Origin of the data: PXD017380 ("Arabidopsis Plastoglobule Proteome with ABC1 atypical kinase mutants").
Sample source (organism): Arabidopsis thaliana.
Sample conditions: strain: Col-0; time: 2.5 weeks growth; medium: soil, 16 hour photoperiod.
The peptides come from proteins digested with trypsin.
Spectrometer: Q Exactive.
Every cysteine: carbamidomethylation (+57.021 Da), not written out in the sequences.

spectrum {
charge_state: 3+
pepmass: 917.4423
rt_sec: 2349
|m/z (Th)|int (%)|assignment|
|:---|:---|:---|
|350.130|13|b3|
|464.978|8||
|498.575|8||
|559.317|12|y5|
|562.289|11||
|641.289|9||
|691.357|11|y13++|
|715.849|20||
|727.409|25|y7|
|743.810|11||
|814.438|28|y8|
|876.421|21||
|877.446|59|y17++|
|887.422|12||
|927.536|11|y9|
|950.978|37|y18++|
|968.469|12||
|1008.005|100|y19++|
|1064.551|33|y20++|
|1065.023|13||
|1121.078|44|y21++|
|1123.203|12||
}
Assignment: DAYCLLNFGDSITTDHISPAGNIQK, probable, 90%
Molecular formula: C119H184N32O41S
Theoretical neutral mass: 2749.3017 Da
Share of listed intensity explained: 73%
Cleavages seen: 11 of 24
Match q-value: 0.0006
Measured neutral mass: 2749.305 Da
Residues whose order the peaks leave open: D1-Y3, G9-I12, T13-H16, P19-A20, G21-K25